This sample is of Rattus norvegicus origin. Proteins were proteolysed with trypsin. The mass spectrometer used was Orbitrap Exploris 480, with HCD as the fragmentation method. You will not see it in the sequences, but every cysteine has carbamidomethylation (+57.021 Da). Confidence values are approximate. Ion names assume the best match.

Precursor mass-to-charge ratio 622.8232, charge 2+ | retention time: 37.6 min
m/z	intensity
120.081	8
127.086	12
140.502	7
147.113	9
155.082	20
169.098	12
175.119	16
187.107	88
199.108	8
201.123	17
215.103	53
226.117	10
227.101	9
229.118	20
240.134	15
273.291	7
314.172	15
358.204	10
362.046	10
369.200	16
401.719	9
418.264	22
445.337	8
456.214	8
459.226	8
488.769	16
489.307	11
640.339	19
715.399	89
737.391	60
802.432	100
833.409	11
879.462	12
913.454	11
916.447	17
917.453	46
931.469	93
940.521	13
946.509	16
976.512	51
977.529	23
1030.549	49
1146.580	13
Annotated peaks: y1 147.113, a2 187.107, PE-CO internal 199.108, VE-CO internal 201.123, b2 215.103, PE internal 227.101, VE internal 229.118, b3 314.172, y7^2+ 358.204, y8^2+ 401.719, y4 418.264, y5 489.307, y7 715.399, y8 802.432, y9-H2O 913.454, y9 931.469, y10 1030.549
Top candidate: DVVESPEATGLK
Assignment confidence: secure
Alternatives: -
Calculated mass: 1243.6296 Da
Precursor error: +1.8 ppm
Explained intensity: 57%
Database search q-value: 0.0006
Protein match: Transmembrane protein 130 (Tmem130, A0ABK0M060)
Residues: 394-405
Taxon: Rattus norvegicus
Precursor neutral mass: 1243.632 Da
Order not shown by the fragments: D1-V2, P6-E7, T9-L11